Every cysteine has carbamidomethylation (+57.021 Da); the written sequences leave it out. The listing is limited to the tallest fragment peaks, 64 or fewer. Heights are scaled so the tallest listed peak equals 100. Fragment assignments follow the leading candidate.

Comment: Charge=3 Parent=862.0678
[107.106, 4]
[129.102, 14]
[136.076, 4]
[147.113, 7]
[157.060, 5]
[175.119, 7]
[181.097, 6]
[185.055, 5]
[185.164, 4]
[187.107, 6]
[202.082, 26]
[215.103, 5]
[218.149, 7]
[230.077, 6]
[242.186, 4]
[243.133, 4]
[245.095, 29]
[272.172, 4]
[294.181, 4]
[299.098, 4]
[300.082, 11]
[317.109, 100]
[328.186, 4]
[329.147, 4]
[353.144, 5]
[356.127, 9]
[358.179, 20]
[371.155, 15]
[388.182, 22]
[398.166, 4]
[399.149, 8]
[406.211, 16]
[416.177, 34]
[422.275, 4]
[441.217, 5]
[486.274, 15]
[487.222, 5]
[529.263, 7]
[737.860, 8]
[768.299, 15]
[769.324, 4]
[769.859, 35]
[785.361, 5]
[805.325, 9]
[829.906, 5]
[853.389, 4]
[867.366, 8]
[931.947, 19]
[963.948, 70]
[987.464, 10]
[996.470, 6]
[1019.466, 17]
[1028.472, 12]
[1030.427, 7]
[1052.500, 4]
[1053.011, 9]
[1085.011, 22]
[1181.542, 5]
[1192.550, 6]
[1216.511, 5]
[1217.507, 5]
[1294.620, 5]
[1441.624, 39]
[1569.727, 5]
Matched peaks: 129.102 = y_1-18; 136.076 = imm(Y); 147.113 = y_1; 185.055 = b_2-17; 187.107 = int VS; 202.082 = b_2; 215.103 = int DV; 218.149 = y_2; 230.077 = int ND; 242.186 = int IK; 243.133 = int IE; 245.095 = int PM[Oxidation]; 299.098 = b_3-18; 300.082 = b_3-17; 317.109 = b_3; 328.186 = int DVI; 329.147 = int NDV; 358.179 = int PM[Oxidation]I; 388.182 = a_4; 398.166 = b_4-18; 399.149 = b_4-17; 406.211 = y_4; 416.177 = b_4; 486.274 = int PM[Oxidation]IK; 487.222 = int IEPM[Oxidation]; 529.263 = b_5; 768.299 = y_7; 785.361 = y_13^2+; 867.366 = y_8; 931.947 = y_16-64^2+; 963.948 = y_16^2+; 996.470 = y_17-64^2+; 1019.466 = y_17-18^2+; 1028.472 = y_17^2+; 1030.427 = y_9; 1053.011 = y_18-64^2+; 1085.011 = y_18^2+; 1216.511 = y_10; 1217.507 = y_10 isotope; 1441.624 = y_12; 1569.727 = y_13
Best candidate: SNDVIEPM[Oxidation]IKPQWYVSCDGMAK, probability 99%
Modifications: oxidation on M8
Elemental formula: C112H174N28O36S3
Theoretical neutral mass: 2583.1808 Da
Precursor mass error: +0.3 ppm
Share of listed intensity explained: 79%
Neutral mass: 2583.182 Da

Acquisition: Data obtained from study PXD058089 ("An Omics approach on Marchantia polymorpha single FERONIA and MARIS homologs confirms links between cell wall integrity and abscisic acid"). Sample: Marchantia polymorpha. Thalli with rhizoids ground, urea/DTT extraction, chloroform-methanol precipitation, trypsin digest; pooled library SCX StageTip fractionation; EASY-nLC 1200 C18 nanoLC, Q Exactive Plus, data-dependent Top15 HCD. Recorded for this sample: run type: fraction series; material: thallus with rhizoids; pooled conditions: Tak-1, Tak-2, Mpfer-1, Mpmri-1; extract: strong cation exchange fractionation; fraction: SCX fraction 7. Protease: trypsin. Setup: Q Exactive Plus, HCD.